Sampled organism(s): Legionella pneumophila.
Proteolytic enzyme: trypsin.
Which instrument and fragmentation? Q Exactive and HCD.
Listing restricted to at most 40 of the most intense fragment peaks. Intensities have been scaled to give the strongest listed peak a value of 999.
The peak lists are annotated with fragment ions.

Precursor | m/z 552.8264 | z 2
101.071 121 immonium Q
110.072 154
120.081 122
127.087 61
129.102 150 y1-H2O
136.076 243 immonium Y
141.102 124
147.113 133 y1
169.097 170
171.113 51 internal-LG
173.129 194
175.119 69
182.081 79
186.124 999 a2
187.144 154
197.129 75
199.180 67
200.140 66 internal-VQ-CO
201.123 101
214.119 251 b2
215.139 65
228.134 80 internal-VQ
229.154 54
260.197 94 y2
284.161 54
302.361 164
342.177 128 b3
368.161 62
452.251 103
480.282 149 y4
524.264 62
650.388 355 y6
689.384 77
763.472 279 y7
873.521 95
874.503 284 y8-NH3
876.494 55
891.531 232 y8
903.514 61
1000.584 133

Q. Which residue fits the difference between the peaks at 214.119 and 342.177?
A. The gap equals 128.058 and corresponds to glutamine (Q), which has a residue mass of 128.059.

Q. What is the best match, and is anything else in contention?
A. NVQLGLGYLK
How sure: confident